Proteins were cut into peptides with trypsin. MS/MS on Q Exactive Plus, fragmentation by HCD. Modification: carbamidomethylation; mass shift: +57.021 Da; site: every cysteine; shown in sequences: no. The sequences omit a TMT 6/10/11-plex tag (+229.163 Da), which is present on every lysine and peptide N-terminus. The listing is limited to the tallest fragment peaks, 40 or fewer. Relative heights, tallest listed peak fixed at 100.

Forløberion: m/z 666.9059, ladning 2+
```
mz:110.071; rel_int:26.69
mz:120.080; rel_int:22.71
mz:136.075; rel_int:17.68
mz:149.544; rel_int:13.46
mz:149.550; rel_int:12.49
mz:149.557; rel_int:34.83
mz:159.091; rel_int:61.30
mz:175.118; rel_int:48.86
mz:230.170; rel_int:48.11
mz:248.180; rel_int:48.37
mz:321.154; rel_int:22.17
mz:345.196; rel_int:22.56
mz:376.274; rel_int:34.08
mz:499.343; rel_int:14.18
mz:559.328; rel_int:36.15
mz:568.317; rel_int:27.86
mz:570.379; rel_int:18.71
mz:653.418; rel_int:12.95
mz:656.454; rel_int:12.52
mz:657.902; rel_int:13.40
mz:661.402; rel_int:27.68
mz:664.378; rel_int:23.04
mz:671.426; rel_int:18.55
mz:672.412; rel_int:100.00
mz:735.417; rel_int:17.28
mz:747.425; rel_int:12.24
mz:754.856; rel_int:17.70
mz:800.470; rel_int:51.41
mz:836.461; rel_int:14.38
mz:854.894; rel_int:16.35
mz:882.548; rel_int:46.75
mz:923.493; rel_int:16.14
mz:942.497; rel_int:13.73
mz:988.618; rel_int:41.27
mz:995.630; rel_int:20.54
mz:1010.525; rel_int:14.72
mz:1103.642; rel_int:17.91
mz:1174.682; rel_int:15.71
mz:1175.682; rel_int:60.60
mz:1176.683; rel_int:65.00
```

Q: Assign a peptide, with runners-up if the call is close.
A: DTLLPLLYR (prob. 0.99)

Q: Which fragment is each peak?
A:
672.412,b(4)
175.118,y(1)
230.170,tag ion
882.548,b(6)
988.618,y(8)
559.328,b(3)
661.402,y(5)
345.196,b(1)
321.154,y(2)-NH3
995.630,b(7)
136.075,immonium Y
657.902,p-H2O^2+